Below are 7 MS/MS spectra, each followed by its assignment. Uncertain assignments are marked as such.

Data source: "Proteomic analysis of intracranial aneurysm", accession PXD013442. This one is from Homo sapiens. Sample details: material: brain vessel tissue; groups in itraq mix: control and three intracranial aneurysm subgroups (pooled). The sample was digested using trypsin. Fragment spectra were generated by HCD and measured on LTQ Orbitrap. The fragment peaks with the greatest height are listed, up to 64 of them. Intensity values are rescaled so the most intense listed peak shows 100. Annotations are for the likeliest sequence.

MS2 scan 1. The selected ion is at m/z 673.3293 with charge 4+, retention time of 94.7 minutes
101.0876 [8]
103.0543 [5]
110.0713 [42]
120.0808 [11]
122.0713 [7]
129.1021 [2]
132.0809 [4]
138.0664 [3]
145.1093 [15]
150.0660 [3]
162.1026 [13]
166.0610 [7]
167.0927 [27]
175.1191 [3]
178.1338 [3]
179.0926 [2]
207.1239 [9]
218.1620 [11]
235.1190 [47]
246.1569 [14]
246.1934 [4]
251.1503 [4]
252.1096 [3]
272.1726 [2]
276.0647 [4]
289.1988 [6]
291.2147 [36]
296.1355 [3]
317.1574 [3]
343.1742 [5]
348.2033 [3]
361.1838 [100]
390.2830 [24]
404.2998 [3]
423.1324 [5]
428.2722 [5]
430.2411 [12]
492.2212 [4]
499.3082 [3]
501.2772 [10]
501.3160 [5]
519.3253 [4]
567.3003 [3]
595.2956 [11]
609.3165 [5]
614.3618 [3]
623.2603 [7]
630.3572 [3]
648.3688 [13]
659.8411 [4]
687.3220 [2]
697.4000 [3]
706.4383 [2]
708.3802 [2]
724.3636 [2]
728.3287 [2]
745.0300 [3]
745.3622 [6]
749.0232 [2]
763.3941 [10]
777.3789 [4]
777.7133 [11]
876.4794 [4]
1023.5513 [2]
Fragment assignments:
mz,ion
291.2147,y1 +K[iTRAQ4plex]
390.2830,y2 +V
519.3253,y3 +E
648.3688,y4 +E
763.3941,y5 +D
876.4794,y6 +L
1023.5513,y7 +F
609.3165,y8++ +H[Carbamidomethyl]
659.8411,y9++ +T
724.3636,y10++ +E
745.0300,y16+++
777.3789,y17+++ +P
246.1569,b1 +[iTRAQ4plex]-T
361.1838,b2 +D
595.2956,b4 +PH
708.3802,b5 +L
492.2212,b7++ +C[Carbamidomethyl]D
501.3160,y3-H2O
630.3572,y4-H2O
343.1742,b2-H2O
218.1620,a1
430.2411,a3
567.3003,a4
207.1239,internal PH-CO
235.1190,internal PH
251.1503,internal HL
276.0647,internal C[Carbamidomethyl]D
296.1355,internal TH[Carbamidomethyl]
348.2033,internal PHL
423.1324,internal C[Carbamidomethyl]DF
623.2603,internal PHLC[Carbamidomethyl]D
110.0713,imm. H
120.0808,imm. F
145.1093,cleaved tag
745.3622,y16+++ isotope
Candidate sequences:
1) [iTRAQ4plex]-TDPHLC[Carbamidomethyl]DFLETH[Carbamidomethyl]FLDEEVK[iTRAQ4plex] (90%)

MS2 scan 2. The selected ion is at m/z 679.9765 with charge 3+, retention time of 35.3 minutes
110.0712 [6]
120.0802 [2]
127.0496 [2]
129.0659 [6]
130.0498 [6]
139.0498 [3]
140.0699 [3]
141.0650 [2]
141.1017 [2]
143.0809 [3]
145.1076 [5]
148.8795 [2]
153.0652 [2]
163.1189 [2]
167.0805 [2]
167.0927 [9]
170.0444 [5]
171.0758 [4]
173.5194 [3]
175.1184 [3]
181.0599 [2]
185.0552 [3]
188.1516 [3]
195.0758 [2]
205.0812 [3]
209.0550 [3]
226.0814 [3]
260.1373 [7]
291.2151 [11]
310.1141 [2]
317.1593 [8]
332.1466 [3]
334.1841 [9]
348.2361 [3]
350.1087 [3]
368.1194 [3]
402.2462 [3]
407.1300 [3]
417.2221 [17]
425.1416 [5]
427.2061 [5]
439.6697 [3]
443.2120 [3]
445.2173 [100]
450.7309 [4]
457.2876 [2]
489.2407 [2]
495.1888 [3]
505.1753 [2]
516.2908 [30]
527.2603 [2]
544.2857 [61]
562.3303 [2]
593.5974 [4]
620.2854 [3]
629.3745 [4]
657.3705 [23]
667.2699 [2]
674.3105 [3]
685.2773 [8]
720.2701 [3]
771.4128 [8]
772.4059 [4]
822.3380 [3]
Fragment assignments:
mz,ion
685.2773,y5
822.3380,y6 +H
260.1373,b1 +[iTRAQ4plex]-D
317.1593,b2 +G
445.2173,b3 +Q
544.2857,b4 +V
657.3705,b5 +I
771.4128,b6 +N
130.0498,y1-H2O
667.2699,y5-H2O
427.2061,b3-H2O
527.2603,b4-NH3
417.2221,a3
516.2908,a4
629.3745,a5
674.3105,p-NH3+++
310.1141,internal H[Carbamidomethyl]D
332.1466,internal HH[Carbamidomethyl]
425.1416,internal H[Carbamidomethyl]DD
110.0712,imm. H
Candidate sequences:
1) [iTRAQ4plex]-DGQVINETSQHH[Carbamidomethyl]DDLE (55%)
2) [iTRAQ4plex]-DGQVINETSQHHDDLE[Carbamidomethyl] (10%)
The peaks do not settle the modification site.

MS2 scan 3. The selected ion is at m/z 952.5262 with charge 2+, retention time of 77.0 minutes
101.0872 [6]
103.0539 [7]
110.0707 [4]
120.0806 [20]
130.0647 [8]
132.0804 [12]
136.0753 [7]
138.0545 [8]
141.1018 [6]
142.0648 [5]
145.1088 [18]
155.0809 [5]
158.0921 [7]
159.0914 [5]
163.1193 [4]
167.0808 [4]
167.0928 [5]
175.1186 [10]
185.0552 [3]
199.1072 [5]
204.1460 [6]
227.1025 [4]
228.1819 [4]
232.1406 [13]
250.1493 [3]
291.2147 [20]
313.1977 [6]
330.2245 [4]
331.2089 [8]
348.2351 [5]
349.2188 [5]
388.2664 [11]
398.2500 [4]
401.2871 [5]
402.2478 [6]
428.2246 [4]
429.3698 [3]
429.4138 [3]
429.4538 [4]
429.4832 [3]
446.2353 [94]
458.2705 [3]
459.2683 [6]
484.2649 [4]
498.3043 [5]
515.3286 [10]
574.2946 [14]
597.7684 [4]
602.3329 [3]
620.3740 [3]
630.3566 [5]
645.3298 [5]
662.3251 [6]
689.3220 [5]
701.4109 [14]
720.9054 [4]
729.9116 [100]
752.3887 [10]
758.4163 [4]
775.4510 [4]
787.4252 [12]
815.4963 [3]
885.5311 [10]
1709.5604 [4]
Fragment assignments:
mz,ion
175.1186,y1 +R
401.2871,y3 +LL
515.3286,y4 +N
701.4109,y5 +W
885.5311,y7 +AI
729.9116,y11++
787.4252,y12++ +N[Deamidated]
232.1406,b1 +[iTRAQ4plex]-S
331.2089,b2 +V
446.2353,b3 +N[Deamidated]
775.4510,b5 +GK[iTRAQ4plex]
602.3329,b9++
752.3887,b11++ +WN
158.0921,y1-NH3
498.3043,y4-NH3
720.9054,y11-H2O++
313.1977,b2-H2O
428.2246,b3-H2O
204.1460,a1
330.2245,internal GK[iTRAQ4plex]
402.2478,internal K[iTRAQ4plex]E
459.2683,internal GK[iTRAQ4plex]E
574.2946,internal N[Deamidated]GK[iTRAQ4plex]E
159.0914,imm. W
145.1088,cleaved tag
Candidate sequences:
1) [iTRAQ4plex]-SVN[Deamidated]GK[iTRAQ4plex]EDAIWNLLR (99%)

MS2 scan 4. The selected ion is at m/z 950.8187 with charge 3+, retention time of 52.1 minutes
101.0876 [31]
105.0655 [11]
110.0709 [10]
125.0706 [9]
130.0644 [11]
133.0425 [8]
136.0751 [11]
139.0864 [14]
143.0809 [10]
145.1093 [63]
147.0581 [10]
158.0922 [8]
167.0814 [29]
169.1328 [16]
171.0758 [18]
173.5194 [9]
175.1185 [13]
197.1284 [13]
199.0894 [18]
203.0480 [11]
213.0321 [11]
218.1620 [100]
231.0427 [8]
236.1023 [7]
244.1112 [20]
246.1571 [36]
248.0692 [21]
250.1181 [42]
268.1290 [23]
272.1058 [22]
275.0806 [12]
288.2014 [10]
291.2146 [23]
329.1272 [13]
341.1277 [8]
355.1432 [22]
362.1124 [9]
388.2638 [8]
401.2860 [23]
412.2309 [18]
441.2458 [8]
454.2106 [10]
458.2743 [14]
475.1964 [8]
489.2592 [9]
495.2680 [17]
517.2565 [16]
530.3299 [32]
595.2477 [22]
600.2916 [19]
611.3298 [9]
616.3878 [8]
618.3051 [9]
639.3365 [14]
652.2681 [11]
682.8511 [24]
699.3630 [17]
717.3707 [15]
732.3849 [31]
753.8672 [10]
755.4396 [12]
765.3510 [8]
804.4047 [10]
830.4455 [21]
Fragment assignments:
mz,ion
175.1185,y1 +R
288.2014,y2 +I
401.2860,y3 +I
530.3299,y4 +E
639.3365,y9++
682.8511,y10++ +S
732.3849,y11++ +V
830.4455,y13++ +PV
246.1571,b1 +[iTRAQ4plex]-T
517.2565,b3 +PC[Propionamide]
618.3051,b4 +T
717.3707,b5 +V
804.4047,b6 +S
158.0922,y1-NH3
600.2916,b4-H2O
699.3630,b5-H2O
218.1620,a1
489.2592,a3
362.1124,internal SC[Carbamidomethyl]N
475.1964,internal SC[Carbamidomethyl]NI
133.0425,imm. C(cam)
145.1093,cleaved tag
Candidate sequences:
1) [iTRAQ4plex]-TPC[Propionamide]TVSC[Carbamidomethyl]NIPVVSGK[iTRAQ4plex]EC[Carbamidomethyl]EEIIR (75%)

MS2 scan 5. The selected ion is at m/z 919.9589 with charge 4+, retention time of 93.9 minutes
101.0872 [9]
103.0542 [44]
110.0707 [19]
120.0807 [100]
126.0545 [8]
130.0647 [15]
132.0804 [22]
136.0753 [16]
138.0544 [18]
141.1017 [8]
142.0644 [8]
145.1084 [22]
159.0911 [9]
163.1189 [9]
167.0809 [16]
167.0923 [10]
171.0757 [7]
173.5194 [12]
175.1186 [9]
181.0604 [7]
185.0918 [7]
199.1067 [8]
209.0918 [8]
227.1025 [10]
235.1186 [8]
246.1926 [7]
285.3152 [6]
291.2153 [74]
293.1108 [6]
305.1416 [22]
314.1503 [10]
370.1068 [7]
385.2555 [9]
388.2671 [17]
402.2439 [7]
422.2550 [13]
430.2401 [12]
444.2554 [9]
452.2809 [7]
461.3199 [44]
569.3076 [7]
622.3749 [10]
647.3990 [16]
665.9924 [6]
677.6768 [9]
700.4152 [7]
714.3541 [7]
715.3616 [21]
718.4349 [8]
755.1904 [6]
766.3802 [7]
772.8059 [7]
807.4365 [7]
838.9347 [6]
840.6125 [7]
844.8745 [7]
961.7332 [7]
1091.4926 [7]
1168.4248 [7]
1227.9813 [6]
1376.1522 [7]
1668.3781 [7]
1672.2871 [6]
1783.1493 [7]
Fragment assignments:
mz,ion
291.2153,y1 +K[iTRAQ4plex]
461.3199,y3 +GI
647.3990,y4 +W
718.4349,y5 +A
700.4152,b5
715.3616,b11++
807.4365,b13++ +IA
1091.4926,b28+++
569.3076,b4-H2O
110.0707,imm. H
159.0911,imm. W
145.1084,cleaved tag
Candidate sequences:
1) [iTRAQ4plex]-NLSQILSDREEIAHNM[Oxidation]QSTLDDATDAWGIK[iTRAQ4plex] isolated at M+1 (75%)
2) [iTRAQ4plex]-NLSQILSDREEIAHN[Deamidated]M[Oxidation]QSTLDDATDAWGIK[iTRAQ4plex] (10%)
A deamidated peptide is hard to tell from a heavier isotope of the unmodified one.

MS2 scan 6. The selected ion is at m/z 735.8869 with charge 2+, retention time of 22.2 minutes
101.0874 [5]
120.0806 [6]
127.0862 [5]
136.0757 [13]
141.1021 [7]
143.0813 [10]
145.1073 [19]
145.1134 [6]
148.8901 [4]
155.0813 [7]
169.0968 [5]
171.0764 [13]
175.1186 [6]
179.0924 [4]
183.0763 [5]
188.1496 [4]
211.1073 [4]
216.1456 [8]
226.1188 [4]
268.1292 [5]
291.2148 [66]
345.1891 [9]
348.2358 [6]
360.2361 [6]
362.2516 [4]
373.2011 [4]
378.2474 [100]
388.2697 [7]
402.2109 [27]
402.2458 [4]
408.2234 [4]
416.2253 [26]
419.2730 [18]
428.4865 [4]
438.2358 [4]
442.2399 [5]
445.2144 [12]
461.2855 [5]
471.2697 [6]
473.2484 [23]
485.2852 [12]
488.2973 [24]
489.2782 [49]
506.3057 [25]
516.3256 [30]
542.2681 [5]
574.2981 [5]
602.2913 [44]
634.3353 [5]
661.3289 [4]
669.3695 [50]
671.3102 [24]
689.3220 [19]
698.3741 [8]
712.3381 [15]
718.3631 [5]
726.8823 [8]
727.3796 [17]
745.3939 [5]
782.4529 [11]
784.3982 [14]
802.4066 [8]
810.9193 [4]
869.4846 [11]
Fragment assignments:
mz,ion
291.2148,y1 +K[iTRAQ4plex]
378.2474,y2 +S
506.3057,y3 +Q
669.3695,y4 +Y
782.4529,y5 +L
869.4846,y6 +S
216.1456,b1 +[iTRAQ4plex]-A
402.2109,b2 +E[Carbamidomethyl]
473.2484,b3 +A
602.2913,b4 +E
689.3220,b5 +S
802.4066,b6 +L
360.2361,y2-H2O
488.2973,y3-H2O
489.2782,y3-NH3
671.3102,b5-H2O
784.3982,b6-H2O
188.1496,a1
574.2981,a4
661.3289,a5
726.8823,p-H2O++
727.3796,p-NH3++
136.0757,imm. Y
Candidate sequences:
1) [iTRAQ4plex]-AE[Carbamidomethyl]AESLYQSK[iTRAQ4plex] (60%)
2) [iTRAQ4plex]-AEAE[Carbamidomethyl]SLYQSK[iTRAQ4plex] (15%)
The peaks do not settle the modification site.

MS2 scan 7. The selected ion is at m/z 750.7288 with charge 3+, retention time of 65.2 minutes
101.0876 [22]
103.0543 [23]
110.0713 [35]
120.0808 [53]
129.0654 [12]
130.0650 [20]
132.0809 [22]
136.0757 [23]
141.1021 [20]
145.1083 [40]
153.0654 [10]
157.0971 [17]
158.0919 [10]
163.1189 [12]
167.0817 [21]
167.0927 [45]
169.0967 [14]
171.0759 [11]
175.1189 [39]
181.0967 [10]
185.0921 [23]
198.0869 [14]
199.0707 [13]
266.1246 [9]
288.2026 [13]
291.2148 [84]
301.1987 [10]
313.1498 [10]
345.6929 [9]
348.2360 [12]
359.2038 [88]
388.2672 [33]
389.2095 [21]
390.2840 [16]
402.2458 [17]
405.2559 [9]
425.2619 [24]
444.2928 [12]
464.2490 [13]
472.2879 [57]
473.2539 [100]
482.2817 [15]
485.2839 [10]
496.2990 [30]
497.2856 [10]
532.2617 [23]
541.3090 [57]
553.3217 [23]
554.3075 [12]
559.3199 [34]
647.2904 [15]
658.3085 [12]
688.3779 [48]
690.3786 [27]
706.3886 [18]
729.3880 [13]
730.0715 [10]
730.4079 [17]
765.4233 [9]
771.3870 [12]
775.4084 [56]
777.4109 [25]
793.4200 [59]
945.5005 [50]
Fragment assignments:
mz,ion
175.1189,y1 +R
288.2026,y2 +L
425.2619,y3 +H
496.2990,y4 +A
690.3786,y5 +H[Carbamidomethyl]
345.6929,y5++
777.4109,y6 +S
389.2095,y6++
945.5005,y8 +PA
473.2539,y8++
729.3880,y13++
359.2038,b2 +[iTRAQ4plex]-VD
472.2879,b3 +L
559.3199,b4 +S
706.3886,b5 +F
793.4200,b6 +S
158.0919,y1-NH3
464.2490,y8-H2O++
541.3090,b4-H2O
688.3779,b5-H2O
775.4084,b6-H2O
444.2928,a3
765.4233,a6
141.1021,internal PA-CO
157.0971,internal SP-CO
167.0817,internal SP-H2O
169.0967,internal PA
185.0921,internal SP
266.1246,internal H[Carbamidomethyl]A
313.1498,internal PSQ
658.3085,internal PASH[Carbamidomethyl]AH
110.0713,imm. H
120.0808,imm. F
145.1083,cleaved tag
Candidate sequences:
1) [iTRAQ4plex]-VDLSFSPSQSLPASH[Carbamidomethyl]AHLR (45%)
2) [iTRAQ4plex]-VDLSFSPSQSLPASHAH[Carbamidomethyl]LR (30%)
The peaks do not settle the modification site.